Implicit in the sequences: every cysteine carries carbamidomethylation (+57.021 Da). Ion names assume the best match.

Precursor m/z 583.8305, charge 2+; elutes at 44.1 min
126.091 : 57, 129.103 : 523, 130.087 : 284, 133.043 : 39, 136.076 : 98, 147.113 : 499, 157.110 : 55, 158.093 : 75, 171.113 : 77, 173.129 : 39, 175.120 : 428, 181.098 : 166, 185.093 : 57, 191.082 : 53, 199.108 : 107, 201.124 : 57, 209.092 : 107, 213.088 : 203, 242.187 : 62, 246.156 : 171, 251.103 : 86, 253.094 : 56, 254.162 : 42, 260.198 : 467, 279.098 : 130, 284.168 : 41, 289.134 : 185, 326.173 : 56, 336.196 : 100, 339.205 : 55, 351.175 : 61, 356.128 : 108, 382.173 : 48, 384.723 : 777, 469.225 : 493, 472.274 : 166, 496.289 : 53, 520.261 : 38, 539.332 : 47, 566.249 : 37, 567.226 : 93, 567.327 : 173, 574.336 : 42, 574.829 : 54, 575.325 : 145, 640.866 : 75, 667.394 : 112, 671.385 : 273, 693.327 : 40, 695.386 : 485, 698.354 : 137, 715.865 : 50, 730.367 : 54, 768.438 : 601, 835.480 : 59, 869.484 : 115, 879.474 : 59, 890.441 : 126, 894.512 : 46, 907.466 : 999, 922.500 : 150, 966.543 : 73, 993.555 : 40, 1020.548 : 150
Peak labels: 147.11 is y1, 260.20 is y2, 472.27 is y4, 254.16 is b2, 496.29 is b4, 567.33 is b5, 284.17 is b5++, 695.39 is b6, 907.47 is b8, 1020.55 is b9, 129.10 is y1-H2O, 130.09 is y1-NH3, 242.19 is y2-H2O, 890.44 is b8-NH3, 539.33 is a5, 667.39 is a6, 879.47 is a8, 574.83 is p-H2O++, 326.17 is internal-PDL
Sequence: RPELAQPDLK [99%]
Mods: none; Elemental formula: C51H87N15O16; Calculated monoisotopic mass: 1165.6455 Da; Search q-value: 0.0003; Protein: TOG domain-containing protein (A0A8R2C6M2); Observed mass: 1165.646 Da

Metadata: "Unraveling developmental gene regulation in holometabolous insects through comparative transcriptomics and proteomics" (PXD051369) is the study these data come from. Biological source: Bombyx mori. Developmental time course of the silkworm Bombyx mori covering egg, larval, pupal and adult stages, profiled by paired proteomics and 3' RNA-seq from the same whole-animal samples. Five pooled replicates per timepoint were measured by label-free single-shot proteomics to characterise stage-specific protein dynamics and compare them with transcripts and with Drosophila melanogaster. Conditions of this sample: material: whole animal; time: pupa, day 3 post-pupation; stage: pupa. The sample was digested using trypsin. Instrument = Orbitrap Exploris 480; fragmentation = HCD.